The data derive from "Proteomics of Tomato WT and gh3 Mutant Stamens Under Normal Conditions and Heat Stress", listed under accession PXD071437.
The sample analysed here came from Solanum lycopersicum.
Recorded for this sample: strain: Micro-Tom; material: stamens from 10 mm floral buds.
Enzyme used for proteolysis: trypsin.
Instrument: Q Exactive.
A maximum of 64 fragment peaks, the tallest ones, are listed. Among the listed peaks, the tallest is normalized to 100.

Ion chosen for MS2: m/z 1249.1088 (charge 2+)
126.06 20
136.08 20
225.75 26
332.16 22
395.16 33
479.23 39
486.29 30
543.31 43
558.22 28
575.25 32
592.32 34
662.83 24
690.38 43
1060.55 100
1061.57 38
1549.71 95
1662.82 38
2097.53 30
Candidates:
1) QDPAYFLLSEDASPC[Carbamidomethyl]IFGPIEK (90%)
Mods: carbamidomethylation on C15; Molecular formula: C114H169N25O36S; Calculated monoisotopic mass: 2496.1883 Da; Precursor mass error: +5.9 ppm; Share of listed intensity explained: 70%; Bonds covered: 7 of 21; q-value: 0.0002; Observed mass: 2496.203 Da; Order not fixed by the main ion series: Q1-Y5, F6-L7, S9-S13, P14-I16, P19-K22
Peak assignments:
126.06 20 unassigned
136.08 20 immonium Y
225.75 26 unassigned
332.16 22 int PAY
395.16 33 b4-NH3
479.23 39 unassigned
486.29 30 y4
543.31 43 y5
558.22 28 b5-NH3
575.25 32 b5
592.32 34 unassigned
662.83 24 unassigned
690.38 43 y6
1060.55 100 y9
1061.57 38 unassigned
1549.71 95 y14
1662.82 38 y15
2097.53 30 unassigned